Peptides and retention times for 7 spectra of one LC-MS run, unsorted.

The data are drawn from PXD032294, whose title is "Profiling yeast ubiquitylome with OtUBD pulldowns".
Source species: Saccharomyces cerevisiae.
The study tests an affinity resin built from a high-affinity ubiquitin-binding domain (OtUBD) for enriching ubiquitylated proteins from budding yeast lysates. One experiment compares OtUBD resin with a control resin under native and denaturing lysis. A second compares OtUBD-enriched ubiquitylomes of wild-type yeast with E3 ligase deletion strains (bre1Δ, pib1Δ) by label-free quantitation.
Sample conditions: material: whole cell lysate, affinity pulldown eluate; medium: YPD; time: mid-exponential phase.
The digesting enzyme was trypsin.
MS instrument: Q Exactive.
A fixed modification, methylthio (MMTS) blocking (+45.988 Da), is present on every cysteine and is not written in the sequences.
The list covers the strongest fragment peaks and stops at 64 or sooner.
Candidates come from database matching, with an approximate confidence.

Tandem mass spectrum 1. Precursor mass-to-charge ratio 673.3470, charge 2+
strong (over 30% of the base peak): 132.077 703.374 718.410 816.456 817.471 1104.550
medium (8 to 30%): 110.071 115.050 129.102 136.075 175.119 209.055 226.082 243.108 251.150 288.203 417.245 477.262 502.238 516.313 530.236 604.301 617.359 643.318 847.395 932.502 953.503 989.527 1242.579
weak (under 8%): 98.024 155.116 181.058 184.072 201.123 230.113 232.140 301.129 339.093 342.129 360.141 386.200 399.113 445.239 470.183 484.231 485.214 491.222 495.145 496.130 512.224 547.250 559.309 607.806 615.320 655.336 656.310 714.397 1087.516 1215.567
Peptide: AGTYHIVLNSDR
P(correct): 99%
Peaks accounted for: 175.119: y1 +R; 491.222: y4 +NSD; 604.301: y5 +L; 703.374: y6 +V; 816.456: y7 +I; 953.503: y8 +H; 477.262: y8++; 230.113: b3 +AGT; 530.236: b5 +YH; 643.318: b6 +I; 512.224: b5-H2O; 502.238: a5; 615.320: a6; 110.071: imm. H; 136.075: imm. Y
Retention time: 63.5 min

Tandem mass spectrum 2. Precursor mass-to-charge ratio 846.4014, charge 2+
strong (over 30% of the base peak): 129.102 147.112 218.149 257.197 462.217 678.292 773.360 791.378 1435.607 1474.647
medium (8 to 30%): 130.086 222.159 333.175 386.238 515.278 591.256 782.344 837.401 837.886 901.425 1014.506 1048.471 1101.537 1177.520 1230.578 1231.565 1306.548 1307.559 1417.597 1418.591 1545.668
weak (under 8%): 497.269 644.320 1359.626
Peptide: KKEEEEQLSEEDAK
P(correct): 99%
Peaks accounted for: 147.112: y1 +K; 218.149: y2 +A; 333.175: y3 +D; 462.217: y4 +E; 591.256: y5 +E; 678.292: y6 +S; 791.378: y7 +L; 1048.471: y9 +EQ; 1177.520: y10 +E; 1306.548: y11 +E; 1435.607: y12 +E; 782.344: y13++ +K; 257.197: b2 +KK; 386.238: b3 +E; 515.278: b4 +E; 644.320: b5 +E; 773.360: b6 +E; 901.425: b7 +Q; 1014.506: b8 +L; 1101.537: b9 +S; 1230.578: b10 +E; 1359.626: b11 +E; 1474.647: b12 +D; 1545.668: b13 +A; 129.102: y1-H2O; 130.086: y1-NH3; 1417.597: y12-H2O; 1418.591: y12-NH3; 497.269: b4-H2O; 837.401: prec-H2O++; 837.886: prec-NH3++; 1307.559: y11 iso1
Retention time: 29.3 min

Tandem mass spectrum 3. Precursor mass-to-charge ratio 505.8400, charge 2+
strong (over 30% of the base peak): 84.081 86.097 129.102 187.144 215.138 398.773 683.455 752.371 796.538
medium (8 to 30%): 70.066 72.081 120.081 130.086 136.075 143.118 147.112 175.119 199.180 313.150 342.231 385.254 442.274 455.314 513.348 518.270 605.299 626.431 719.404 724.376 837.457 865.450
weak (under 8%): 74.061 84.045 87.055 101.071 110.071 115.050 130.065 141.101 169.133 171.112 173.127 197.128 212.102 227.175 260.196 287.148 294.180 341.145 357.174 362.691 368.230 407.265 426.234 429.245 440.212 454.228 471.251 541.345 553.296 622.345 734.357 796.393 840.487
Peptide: TLLGLKPLR
P(correct): 99%
Peaks accounted for: 175.119: y1 +R; 385.254: y3 +PL; 513.348: y4 +K; 683.455: y6 +GL; 342.231: y6++; 796.538: y7 +L; 398.773: y7++; 455.314: y8++ +L; 215.138: b2 +TL; 368.230: y3-NH3; 197.128: b2-H2O; 74.061: a1; 187.144: a2; 143.118: int. LG-CO; 171.112: int. LG; 199.180: int. LL-CO; 227.175: int. LL; 70.066: imm. P; 84.081: imm. K-NH3; 86.097: imm. L/I
Probably mixed in: FRVDSFIK, 2+, precursor 506.28. Ions: 147.112: y1; 260.196: y2; 407.265: y3; 518.270: b4; 605.299: b5; 752.371: b6; 865.450: b7
Retention time: 93.8 min

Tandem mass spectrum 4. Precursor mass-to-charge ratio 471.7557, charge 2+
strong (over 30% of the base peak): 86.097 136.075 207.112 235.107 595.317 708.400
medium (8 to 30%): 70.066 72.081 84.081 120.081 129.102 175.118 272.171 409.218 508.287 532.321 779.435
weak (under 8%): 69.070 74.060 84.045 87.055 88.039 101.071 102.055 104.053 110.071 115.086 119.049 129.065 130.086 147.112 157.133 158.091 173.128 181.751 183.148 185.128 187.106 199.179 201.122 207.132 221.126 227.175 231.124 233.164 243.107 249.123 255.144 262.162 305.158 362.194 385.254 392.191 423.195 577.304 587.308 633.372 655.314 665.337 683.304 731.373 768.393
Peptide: YAISVSFR
P(correct): 99%
Peaks accounted for: 175.118: y1 +R; 409.218: y3 +SF; 508.287: y4 +V; 595.317: y5 +S; 708.400: y6 +I; 779.435: y7 +A; 235.107: b2 +YA; 768.393: b7; 158.091: y1-NH3; 305.158: y2-NH3; 392.191: y3-NH3; 577.304: y5-H2O; 207.112: a2; 157.133: int. AI-CO; 173.128: int. IS-CO; 185.128: int. AI; 187.106: int. SV; 201.122: int. IS; 72.081: imm. V; 86.097: imm. L/I; 120.081: imm. F; 136.075: imm. Y
Retention time: 97.8 min

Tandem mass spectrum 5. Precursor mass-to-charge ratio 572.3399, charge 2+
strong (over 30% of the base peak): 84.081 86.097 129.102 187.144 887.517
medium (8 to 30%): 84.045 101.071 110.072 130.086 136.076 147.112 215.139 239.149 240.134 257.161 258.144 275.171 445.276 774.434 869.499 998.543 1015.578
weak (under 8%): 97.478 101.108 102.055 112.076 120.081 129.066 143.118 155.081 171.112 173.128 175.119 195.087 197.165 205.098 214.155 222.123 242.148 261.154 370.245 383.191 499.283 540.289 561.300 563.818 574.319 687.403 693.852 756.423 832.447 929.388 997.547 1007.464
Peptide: KQISLEGLQK
P(correct): 99%
Peaks accounted for: 147.112: y1 +K; 275.171: y2 +Q; 445.276: y4 +GL; 574.319: y5 +E; 687.403: y6 +L; 774.434: y7 +S; 887.517: y8 +I; 1015.578: y9 +Q; 257.161: b2 +KQ; 370.245: b3 +I; 756.423: b7; 869.499: b8 +L; 499.283: b9++ +Q; 129.102: y1-H2O; 130.086: y1-NH3; 258.144: y2-NH3; 998.543: y9-NH3; 239.149: b2-H2O; 240.134: b2-NH3; 101.108: a1; 563.818: prec-NH3++; 143.118: int. GL-CO; 171.112: int. GL; 214.155: int. QI-CO; 242.148: int. QI; 84.045: imm. E-H2O; 84.081: imm. K-NH3; 86.097: imm. L/I; 101.071: imm. Q; 102.055: imm. E
Retention time: 63.9 min

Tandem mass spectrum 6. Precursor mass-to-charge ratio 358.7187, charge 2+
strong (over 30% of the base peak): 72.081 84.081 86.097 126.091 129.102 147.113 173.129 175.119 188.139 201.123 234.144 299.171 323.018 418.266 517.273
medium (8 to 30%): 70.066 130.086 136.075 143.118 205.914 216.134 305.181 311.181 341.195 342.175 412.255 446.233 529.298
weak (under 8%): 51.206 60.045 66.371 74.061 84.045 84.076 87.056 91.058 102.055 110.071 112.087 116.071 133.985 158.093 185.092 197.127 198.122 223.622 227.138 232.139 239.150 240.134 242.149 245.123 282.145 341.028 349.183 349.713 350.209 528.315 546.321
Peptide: NALIASK
P(correct): 90%
Peaks accounted for: 147.113: y1 +K; 234.144: y2 +S; 305.181: y3 +A; 418.266: y4 +I; 299.171: b3 +NAL; 412.255: b4 +I; 129.102: y1-H2O; 130.086: y1-NH3; 216.134: y2-H2O; 201.123: y4-NH3++; 282.145: b3-NH3; 87.056: a1; 158.093: a2; 349.713: prec-H2O++; 60.045: imm. S; 84.081: imm. K-NH3; 86.097: imm. L/I
Retention time: 23.1 min

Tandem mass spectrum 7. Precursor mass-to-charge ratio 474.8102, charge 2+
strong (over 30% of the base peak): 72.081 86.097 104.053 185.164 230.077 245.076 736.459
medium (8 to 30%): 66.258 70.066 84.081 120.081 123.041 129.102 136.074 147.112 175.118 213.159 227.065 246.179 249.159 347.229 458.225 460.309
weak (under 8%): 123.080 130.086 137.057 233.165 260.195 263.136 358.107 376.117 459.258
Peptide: VLYILSLK
P(correct): 99%
Peaks accounted for: 147.112: y1 +K; 260.195: y2 +L; 347.229: y3 +S; 460.309: y4 +L; 736.459: y6 +YI; 213.159: b2 +VL; 129.102: y1-H2O; 130.086: y1-NH3; 185.164: a2; 72.081: imm. V; 84.081: imm. K-NH3; 86.097: imm. L/I; 136.074: imm. Y
Retention time: 131.5 min